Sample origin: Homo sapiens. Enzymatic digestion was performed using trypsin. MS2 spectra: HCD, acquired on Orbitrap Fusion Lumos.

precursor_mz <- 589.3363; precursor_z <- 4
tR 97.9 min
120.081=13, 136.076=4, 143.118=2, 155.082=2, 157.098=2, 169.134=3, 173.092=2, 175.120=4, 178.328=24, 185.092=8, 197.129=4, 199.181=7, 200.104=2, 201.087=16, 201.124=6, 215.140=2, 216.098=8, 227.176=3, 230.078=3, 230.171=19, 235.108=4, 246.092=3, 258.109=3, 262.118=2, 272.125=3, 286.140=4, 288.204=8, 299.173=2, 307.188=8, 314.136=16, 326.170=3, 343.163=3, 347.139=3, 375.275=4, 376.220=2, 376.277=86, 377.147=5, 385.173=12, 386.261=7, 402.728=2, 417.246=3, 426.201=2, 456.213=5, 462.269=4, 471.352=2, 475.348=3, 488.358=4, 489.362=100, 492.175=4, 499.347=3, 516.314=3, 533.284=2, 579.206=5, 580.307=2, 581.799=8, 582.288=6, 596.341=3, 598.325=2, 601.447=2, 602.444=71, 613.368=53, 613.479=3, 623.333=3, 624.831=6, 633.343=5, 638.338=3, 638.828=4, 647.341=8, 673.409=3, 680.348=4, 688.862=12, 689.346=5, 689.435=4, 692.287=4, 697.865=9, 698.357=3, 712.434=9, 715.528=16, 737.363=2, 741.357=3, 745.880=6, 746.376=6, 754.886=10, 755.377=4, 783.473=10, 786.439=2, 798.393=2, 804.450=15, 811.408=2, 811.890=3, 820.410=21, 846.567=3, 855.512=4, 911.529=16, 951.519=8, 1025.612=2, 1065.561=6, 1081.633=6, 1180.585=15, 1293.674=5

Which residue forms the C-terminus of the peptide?
Lysine, symbol K.

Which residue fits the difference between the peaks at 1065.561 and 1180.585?
The gap is 115.024, which matches aspartate (D), residue mass 115.027.

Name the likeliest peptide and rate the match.
1. MK(+229.16)LSDFNDITNMLLLK(+229.16) - 99%

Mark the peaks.
* 376.28 = y1+
* 489.36 = y2+
* 602.44 = y3+
* 715.53 = y4+
* 846.57 = y5+
* 804.45 = b5+
* 402.73 = b5++
* 951.52 = b6+
* 1065.56 = b7+
* 533.28 = b7++
* 1180.59 = b8+
* 1293.67 = b9+
* 647.34 = b9++
* 697.87 = b10++
* 754.89 = b11++
* 820.41 = b12++
* 471.35 = y2-H2O+
* 786.44 = b5-H2O+
* 581.80 = b8-H2O++
* 582.29 = b8-NH3++
* 638.34 = b9-H2O++
* 638.83 = b9-NH3++
* 688.86 = b10-H2O++
* 689.35 = b10-NH3++
* 745.88 = b11-H2O++
* 746.38 = b11-NH3++
* 811.41 = b12-H2O++
* 811.89 = b12-NH3++
* 197.13 = int(IT-H2O)
* 199.18 = int(LL-CO)
* 201.12 = int(LS)
* 215.14 = int(IT)
* 216.10 = int(TN)
* 227.18 = int(LL)
* 230.08 = int(ND)
* 246.09 = int(NM)
* 262.12 = int(FN)
* 343.16 = int(NDI)
* 347.14 = int(TNM)
* 377.15 = int(DFN)
* 492.18 = int(DFND)
* 673.41 = int(K(+229.16)LSD)
* 120.08 = F immonium
* 230.17 = tag ion

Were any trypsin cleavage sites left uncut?
Cleavage did not occur after K2; the total is 1.

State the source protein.
DNA-dependent protein kinase catalytic subunit (PRKDC, P78527), residues 3654 to 3669.